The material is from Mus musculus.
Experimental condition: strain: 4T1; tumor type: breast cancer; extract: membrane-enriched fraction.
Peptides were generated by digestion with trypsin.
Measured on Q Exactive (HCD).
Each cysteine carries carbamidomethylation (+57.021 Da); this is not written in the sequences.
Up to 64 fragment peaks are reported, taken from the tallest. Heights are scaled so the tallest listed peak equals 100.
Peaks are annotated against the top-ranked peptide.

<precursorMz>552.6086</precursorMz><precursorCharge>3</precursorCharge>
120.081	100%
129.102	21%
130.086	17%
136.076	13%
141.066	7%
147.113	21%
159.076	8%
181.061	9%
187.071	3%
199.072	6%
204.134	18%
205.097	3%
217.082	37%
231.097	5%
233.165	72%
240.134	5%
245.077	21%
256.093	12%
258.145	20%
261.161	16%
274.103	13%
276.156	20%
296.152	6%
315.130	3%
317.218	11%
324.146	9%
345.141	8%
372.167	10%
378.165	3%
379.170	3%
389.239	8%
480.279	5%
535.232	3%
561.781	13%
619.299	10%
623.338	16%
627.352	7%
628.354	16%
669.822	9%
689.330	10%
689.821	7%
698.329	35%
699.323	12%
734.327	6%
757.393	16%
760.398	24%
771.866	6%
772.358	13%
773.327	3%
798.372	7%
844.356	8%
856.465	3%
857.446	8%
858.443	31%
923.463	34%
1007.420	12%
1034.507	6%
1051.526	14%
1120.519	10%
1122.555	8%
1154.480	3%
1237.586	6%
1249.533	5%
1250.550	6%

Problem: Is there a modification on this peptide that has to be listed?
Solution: No reportable modification.

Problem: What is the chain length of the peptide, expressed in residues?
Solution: It contains 14 residues.

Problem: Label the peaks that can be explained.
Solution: y(1) 147.11; y(2) 276.16; y(3) 389.24; y(5) 623.34; y(6) 760.40; y(7) 923.46; y(8) 1051.53; y(9) 1122.56; y(9)²⁺ 561.78; y(10) 1237.59; y(10)²⁺ 619.30; y(11)²⁺ 669.82; y(12)²⁺ 698.33; y(13)²⁺ 771.87; b(2) 261.16; y(1)-H2O 129.10; y(1)-NH3 130.09; y(2)-H2O 258.15; y(8)-NH3 1034.51; y(12)-H2O²⁺ 689.33; y(12)-NH3²⁺ 689.82; b(11)-NH3 1250.55; a(2) 233.17; internal GT-H2O 141.07; internal GT 159.08; internal DA 187.07; internal TD-H2O 199.07; internal FG 205.10; internal TD 217.08; internal GTD-H2O 256.09; internal GTD 274.10; internal DAQ 315.13; internal GTDA 345.14; internal YHA 372.17; internal YHAY 535.23; immonium F 120.08; immonium Y 136.08

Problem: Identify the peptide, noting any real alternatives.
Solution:
* LFGTDAQYHAYIEK (0.99)
Likely interfering peptide: DETEFYLGK, charge 2, m/z 551.26; its peaks: y(2) 204.13; b(2) 245.08; y(3) 317.22; y(4) 480.28; y(5) 627.35; y(7) 857.45